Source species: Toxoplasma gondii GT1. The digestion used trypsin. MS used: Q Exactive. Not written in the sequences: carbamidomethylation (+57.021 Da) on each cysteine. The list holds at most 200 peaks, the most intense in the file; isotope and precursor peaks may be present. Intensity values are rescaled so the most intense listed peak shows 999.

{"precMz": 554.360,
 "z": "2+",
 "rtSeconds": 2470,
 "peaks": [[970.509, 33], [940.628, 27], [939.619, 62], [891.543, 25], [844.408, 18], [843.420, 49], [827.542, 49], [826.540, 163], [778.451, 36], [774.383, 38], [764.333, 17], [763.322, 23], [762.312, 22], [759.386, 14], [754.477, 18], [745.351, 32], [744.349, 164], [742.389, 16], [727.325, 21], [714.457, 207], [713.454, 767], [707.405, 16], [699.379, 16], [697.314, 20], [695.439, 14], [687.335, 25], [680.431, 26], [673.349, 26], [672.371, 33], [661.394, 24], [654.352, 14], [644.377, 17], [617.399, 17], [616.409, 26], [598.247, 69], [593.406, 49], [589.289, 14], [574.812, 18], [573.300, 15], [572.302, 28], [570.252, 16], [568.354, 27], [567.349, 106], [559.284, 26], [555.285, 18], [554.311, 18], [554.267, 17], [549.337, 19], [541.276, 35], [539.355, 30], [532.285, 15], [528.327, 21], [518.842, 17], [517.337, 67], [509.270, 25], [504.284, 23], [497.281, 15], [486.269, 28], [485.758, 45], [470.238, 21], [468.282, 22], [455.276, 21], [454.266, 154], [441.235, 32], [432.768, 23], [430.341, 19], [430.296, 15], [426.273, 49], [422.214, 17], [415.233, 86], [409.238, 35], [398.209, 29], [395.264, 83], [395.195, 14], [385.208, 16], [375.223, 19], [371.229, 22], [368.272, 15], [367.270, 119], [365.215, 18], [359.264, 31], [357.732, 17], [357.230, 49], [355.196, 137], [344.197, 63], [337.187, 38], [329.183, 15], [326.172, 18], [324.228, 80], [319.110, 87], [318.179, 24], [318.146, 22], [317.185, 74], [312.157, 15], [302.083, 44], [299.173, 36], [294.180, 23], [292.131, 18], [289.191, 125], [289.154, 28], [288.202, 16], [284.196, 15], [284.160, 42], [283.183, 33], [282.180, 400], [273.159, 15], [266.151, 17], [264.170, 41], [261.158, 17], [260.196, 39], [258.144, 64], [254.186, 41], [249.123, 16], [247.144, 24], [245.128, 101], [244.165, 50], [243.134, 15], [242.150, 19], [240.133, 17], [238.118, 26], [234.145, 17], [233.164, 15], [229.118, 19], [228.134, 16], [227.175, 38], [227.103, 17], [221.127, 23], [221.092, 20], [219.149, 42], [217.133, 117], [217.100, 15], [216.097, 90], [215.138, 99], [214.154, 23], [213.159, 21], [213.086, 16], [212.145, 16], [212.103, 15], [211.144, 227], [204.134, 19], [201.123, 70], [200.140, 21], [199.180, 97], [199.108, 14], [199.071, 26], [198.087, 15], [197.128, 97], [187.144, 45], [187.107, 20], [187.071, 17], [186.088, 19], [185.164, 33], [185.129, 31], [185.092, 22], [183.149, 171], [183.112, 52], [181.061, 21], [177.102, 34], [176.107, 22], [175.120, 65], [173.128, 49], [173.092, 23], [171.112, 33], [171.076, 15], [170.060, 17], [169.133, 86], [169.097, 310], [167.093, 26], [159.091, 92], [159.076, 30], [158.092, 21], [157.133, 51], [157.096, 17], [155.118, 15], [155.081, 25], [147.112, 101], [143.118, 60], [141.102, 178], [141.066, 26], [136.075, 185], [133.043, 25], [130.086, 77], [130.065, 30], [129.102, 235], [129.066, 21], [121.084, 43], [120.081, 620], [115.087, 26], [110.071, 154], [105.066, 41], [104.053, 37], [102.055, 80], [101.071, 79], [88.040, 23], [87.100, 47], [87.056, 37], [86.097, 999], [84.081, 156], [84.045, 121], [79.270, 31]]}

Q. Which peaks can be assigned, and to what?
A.
y1 +K	147.112
y2 +L	260.196
y3 +V	359.264
y5 +SA	517.337
y7 +PV	713.454
y7++	357.230
y8 +I	826.540
y9 +I	939.619
y10++ +P	518.842
b2 +AP	169.097
b3 +I	282.180
b4 +I	395.264
y1-H2O	129.102
y1-NH3	130.086
y7-H2O	695.439
b3-H2O	264.170
a2	141.102
a3	254.186
a4	367.270
internal VSA-H2O	240.133
internal VSA	258.144
internal PVS-H2O	266.151
internal PVS	284.160
internal AVL	284.196
internal PII	324.228
internal PVSA	355.196
internal SAVL	371.229
internal PVSAV	454.266
internal PVSAVL	567.349
imm K-NH3	84.081
imm L/I	86.097
imm L/I M+1	87.100
b3 M+1	283.183
y7++ M+1	357.732
a4 M+1	368.272
internal PVSAVL M+1	568.354
y7 M+1	714.457
y8 M+1	827.542
y9 M+1	940.628

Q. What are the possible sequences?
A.
* APIIPVSAVLK (99%)